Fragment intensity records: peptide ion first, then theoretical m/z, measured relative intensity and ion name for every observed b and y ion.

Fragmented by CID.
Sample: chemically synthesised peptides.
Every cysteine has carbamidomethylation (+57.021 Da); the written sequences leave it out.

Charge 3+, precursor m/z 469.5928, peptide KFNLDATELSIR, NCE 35
175.119: 94 "y1"
244.663: 170 "y4++"
288.203: 170 "y2"
309.184: 132 "y5++"
345.184: 57 "b6++"
359.708: 208 "y6++"
375.235: 1000 "y3"
390.214: 38 "b3"
395.708: 358 "b7++"
460.230: 321 "b8++"
488.319: 981 "y4"
503.298: 170 "b4"
516.772: 396 "b9++"
560.288: 151 "b10++"
617.362: 396 "y5"
618.325: 226 "b5"
639.838: 19 "y11++"
689.362: 189 "b6"
718.409: 57 "y6"
789.446: 19 "y7"
790.409: 132 "b7"
904.473: 19 "y8"
919.452: 245 "b8"

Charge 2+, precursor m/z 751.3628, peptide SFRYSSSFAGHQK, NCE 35
275.171: 69 "y2"
391.209: 52 "b3"
412.230: 52 "y3"
469.252: 86 "y4"
481.722: 17 "b8++"
540.289: 69 "y5"
545.751: 52 "b10++"
554.272: 34 "b4"
614.281: 276 "b11++"
634.313: 52 "y11++"
641.304: 52 "b5"
678.310: 1000 "b12++"
687.357: 741 "y6"
707.847: 121 "y12++"
728.336: 86 "b6"
774.389: 52 "y7"
815.368: 52 "b7"
861.421: 34 "y8"
948.453: 52 "y9"
962.437: 103 "b8"
1033.474: 207 "b9"
1090.495: 276 "b10"
1111.517: 103 "y10"
1227.554: 310 "b11"
1355.613: 34 "b12"

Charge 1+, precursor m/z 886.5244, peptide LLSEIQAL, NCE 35
314.207: 30 "b3"
331.198: 30 "y3"
443.250: 120 "b4"
444.282: 50 "y4"
556.334: 270 "b5"
573.324: 40 "y5"
684.393: 270 "b6"
755.430: 1000 "b7"
773.440: 20 "y7"

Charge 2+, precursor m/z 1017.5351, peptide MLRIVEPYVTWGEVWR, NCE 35
361.198: 10 "y2"
401.233: 90 "b3"
460.267: 70 "y3"
514.317: 40 "b4"
613.385: 90 "b5"
646.331: 40 "y5"
723.384: 20 "b12++"
742.428: 540 "b6"
760.880: 10 "y12++"
787.905: 20 "b13++"
817.422: 10 "y13++"
832.410: 70 "y6"
837.440: 20 "b14++"
839.481: 30 "b7"
895.473: 60 "y14++"
930.479: 20 "b15++"
933.458: 120 "y7"
952.015: 40 "y15++"
1002.544: 70 "b8"
1032.526: 40 "y8"
1101.613: 140 "b9"
1195.589: 30 "y9"
1202.660: 80 "b10"
1292.642: 1000 "y10"
1388.740: 60 "b11"
1421.685: 170 "y11"
1445.761: 30 "b12"
1520.753: 150 "y12"
1574.804: 200 "b13"
1633.837: 170 "y13"
1673.872: 90 "b14"
1859.951: 70 "b15"

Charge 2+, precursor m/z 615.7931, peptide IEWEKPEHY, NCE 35
243.134: 180 "b2"
319.140: 90 "y2"
337.169: 10 "y5++"
429.213: 80 "b3"
494.730: 1000 "y7++"
525.256: 250 "b8++"
545.235: 310 "y4"
558.256: 140 "b4"
559.251: 200 "y8++"
673.330: 270 "y5"
686.351: 30 "b5"
802.373: 170 "y6"
912.446: 70 "b7"
988.452: 450 "y7"
1049.505: 40 "b8"
1117.495: 30 "y8"

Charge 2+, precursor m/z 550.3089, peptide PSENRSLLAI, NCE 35
185.092: 60 "b2"
203.139: 90 "y2"
292.643: 10 "b5++"
314.135: 40 "b3"
316.223: 30 "y3"
392.701: 150 "b7++"
428.178: 70 "b4"
429.307: 20 "y4"
449.243: 510 "b8++"
484.762: 1000 "b9++"
584.279: 130 "b5"
671.311: 30 "b6"
672.440: 10 "y6"
784.395: 220 "b7"
786.483: 40 "y7"
897.479: 300 "b8"
915.526: 60 "y8"
968.516: 120 "b9"
1002.558: 40 "y9"

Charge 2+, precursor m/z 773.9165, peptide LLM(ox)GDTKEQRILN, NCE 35
374.211: 56 "b3"
501.291: 56 "y8++"
515.330: 83 "y4"
516.755: 56 "b9++"
546.259: 194 "b5"
558.804: 56 "y9++"
587.315: 56 "y10++"
594.806: 389 "b10++"
643.389: 361 "y5"
647.307: 56 "b6"
651.348: 389 "b11++"
660.832: 444 "y11++"
707.890: 1000 "b12++"
717.375: 278 "y12++"
900.526: 83 "y7"
904.444: 167 "b8"
1001.574: 361 "y8"
1032.503: 56 "b9"
1116.601: 56 "y9"
1173.622: 194 "y10"
1188.604: 83 "b10"
1320.658: 28 "y11"

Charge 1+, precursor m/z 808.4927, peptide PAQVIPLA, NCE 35
297.156: 190 "b3"
300.192: 20 "y3"
396.224: 320 "b4"
413.276: 30 "y4"
509.308: 1000 "b5"
606.361: 30 "b6"
719.445: 130 "b7"